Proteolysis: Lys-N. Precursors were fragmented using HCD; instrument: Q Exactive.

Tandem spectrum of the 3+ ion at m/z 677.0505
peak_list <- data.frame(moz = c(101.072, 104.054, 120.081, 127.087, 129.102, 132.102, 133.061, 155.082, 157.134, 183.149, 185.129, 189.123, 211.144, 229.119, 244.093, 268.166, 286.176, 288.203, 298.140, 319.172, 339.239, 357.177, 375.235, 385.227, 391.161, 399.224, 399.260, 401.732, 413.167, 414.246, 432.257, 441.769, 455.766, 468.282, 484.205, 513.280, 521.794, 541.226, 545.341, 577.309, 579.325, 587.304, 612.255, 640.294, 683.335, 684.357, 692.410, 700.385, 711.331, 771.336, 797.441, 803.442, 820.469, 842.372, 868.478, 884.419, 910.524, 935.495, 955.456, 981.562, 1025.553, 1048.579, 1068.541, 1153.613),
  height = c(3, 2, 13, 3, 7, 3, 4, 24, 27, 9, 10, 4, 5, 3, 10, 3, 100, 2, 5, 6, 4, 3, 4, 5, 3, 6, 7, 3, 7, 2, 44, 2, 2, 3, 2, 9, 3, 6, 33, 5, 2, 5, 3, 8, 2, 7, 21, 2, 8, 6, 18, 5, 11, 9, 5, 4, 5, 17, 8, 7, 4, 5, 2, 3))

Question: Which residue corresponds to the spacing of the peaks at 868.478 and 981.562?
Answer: Measured gap 113.084 versus residue mass 113.084: a match to leucine or isoleucine (L/I).

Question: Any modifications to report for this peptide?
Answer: No.

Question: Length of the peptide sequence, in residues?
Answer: 18 amino acid residues.

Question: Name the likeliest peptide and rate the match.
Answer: ALPIKESEIIDQFLGSRL - 0.99

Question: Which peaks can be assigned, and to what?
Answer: 132.102 y1, 288.203 y2, 375.235 y3, 432.257 y4, 545.341 y5, 692.410 y6, 820.469 y7, 935.495 y8, 1048.579 y9, 185.129 b2, 868.478 b8, 981.562 b9, 414.246 y4-H2O, 803.442 y7-NH3, 401.732 y7-H2O++, 157.134 a2, 339.239 internal PIK, 357.177 internal IDQ, 391.161 internal DQF, 468.282 internal PIKE, 684.357 internal PIKESE, 101.072 imm Q, 120.081 imm F

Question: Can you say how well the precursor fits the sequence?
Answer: From the calculated m/z, 677.0491, an error of +2.0 ppm follows.

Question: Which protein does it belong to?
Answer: Small ribosomal subunit protein uS5 (A0A1I8HXS2), residues 81 to 98 (shared; other genes: 4).

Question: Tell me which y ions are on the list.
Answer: y1, y2, y3, y4, y5, y6, y7, y8 and y9.